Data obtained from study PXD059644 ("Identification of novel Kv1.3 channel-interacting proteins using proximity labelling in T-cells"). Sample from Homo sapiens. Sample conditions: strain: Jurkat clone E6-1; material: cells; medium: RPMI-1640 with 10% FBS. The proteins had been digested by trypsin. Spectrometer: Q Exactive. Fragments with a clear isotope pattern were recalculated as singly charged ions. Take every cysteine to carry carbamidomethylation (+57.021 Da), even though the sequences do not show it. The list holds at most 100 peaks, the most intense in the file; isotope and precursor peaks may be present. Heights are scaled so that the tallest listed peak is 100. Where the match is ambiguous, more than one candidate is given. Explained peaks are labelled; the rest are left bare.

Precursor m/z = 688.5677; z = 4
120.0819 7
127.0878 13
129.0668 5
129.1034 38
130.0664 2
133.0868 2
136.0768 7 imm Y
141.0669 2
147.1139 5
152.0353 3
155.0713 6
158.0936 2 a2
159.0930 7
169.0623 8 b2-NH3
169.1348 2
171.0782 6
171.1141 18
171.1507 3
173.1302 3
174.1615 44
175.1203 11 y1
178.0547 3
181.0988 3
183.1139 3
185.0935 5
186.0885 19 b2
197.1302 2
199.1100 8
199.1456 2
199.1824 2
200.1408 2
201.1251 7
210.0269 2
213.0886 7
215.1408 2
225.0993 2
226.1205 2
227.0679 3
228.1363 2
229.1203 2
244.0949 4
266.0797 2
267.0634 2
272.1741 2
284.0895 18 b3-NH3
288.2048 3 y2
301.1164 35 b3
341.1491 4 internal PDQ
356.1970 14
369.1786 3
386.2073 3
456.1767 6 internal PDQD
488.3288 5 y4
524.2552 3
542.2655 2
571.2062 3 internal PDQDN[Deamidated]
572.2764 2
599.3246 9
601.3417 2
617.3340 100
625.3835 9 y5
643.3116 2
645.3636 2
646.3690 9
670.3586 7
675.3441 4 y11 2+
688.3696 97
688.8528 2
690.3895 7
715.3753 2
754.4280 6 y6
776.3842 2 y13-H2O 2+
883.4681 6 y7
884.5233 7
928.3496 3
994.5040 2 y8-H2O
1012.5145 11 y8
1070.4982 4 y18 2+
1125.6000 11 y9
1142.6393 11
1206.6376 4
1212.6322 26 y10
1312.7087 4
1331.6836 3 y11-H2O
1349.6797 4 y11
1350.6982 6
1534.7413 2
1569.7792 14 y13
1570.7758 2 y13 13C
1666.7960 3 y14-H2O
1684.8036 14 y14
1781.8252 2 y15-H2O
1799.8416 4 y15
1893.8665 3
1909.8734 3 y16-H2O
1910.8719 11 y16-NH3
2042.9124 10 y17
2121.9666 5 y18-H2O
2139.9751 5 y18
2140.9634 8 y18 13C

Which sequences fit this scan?
#1 GQDLPTPDQDN[Deamidated]GYHSLEEEHSLLR | 95%

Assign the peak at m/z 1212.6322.
The peak at m/z 1212.6322 comes from y10, that is, the last 10 residues (SLEEEHSLLR), charge 1+.

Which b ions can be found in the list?
b2 and b3.

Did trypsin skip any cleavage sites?
There are none.